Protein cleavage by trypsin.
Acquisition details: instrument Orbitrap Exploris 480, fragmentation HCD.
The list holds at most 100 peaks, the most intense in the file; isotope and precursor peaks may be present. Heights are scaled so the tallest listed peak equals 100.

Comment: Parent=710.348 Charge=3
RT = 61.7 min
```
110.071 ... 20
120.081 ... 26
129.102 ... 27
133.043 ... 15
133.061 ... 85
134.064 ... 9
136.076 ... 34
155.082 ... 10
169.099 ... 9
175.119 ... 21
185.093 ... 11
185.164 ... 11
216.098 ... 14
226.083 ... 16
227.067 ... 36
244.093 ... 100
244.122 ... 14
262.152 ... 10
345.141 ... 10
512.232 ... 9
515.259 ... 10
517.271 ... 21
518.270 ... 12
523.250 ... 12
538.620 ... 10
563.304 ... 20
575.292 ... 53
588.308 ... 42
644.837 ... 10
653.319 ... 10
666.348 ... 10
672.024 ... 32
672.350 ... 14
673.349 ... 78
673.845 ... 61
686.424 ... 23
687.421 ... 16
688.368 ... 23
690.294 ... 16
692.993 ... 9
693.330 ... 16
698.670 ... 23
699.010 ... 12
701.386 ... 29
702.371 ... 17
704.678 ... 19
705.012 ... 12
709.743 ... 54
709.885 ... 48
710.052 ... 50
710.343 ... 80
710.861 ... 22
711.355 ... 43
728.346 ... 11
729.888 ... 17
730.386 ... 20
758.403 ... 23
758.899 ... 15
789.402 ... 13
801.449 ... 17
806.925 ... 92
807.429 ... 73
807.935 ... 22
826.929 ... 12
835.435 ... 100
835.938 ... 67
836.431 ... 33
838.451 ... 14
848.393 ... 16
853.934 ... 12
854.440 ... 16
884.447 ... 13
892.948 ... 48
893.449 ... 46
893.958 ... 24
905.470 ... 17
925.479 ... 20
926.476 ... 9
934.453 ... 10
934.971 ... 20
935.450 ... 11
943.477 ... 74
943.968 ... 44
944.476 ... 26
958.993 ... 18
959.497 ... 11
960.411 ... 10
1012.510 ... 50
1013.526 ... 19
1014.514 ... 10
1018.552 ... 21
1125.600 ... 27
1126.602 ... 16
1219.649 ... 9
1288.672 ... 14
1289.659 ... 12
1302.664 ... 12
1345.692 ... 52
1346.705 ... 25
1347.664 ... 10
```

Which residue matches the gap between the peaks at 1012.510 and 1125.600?
Spacing 113.090 -> leucine or isoleucine (L/I), residue mass 113.084.

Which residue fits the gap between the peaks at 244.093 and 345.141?
gap=101.048; residue=threonine (T); residue mass=101.048

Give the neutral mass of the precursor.
With 1.00728 as the proton mass, (m/z − 1.00728) × 3 = 2128.022 Da.

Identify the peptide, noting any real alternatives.
1) DQTDGPGLGYLSSHIANVER (0.99)

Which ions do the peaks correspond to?
110.071: imm. H | 136.076: imm. Y | 155.082: int GP | 175.119: y_1 | 216.098: a_2 | 226.083: b_2-H2O | 227.067: b_2-NH3 | 244.093: b_2 | 345.141: b_3 | 517.271: y_4 | 518.270: y_4 iso1 | 563.304: y_10²⁺ | 588.308: y_5 | 644.837: y_11²⁺ | 673.349: y_12²⁺ | 673.845: y_12²⁺ iso1 | 701.386: y_6 | 704.678: prec-NH3³⁺ | 705.012: prec-NH3³⁺ iso1 | 710.343: prec³⁺ | 729.888: y_13²⁺ | 730.386: y_13²⁺ iso1 | 758.403: y_14²⁺ | 758.899: y_14²⁺ iso1 | 806.925: y_15²⁺ | 807.429: y_15²⁺ iso1 | 807.935: y_15²⁺ iso2 | 826.929: y_16-NH3²⁺ | 835.435: y_16²⁺ | 835.938: y_16²⁺ iso1 | 838.451: y_7 | 884.447: y_17-NH3²⁺ | 892.948: y_17²⁺ | 893.449: y_17²⁺ iso1 | 893.958: y_17²⁺ iso2 | 925.479: y_8 | 926.476: y_8 iso1 | 934.453: y_18-H2O²⁺ | 934.971: y_18-NH3²⁺ | 943.477: y_18²⁺ | 1012.510: y_9 | 1125.600: y_10 | 1126.602: y_10 iso1 | 1288.672: y_11 | 1345.692: y_12 | 1346.705: y_12 iso1

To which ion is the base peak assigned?
The ion at m/z 835.435 is y_16²⁺, corresponding to the last 16 residues (GPGLGYLSSHIANVER), charge 2+.

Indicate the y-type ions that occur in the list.
y1, y4, y5, y6, y7, y8, y9, y10, y11, y12, y13, y14, y15, y16, y17 and y18.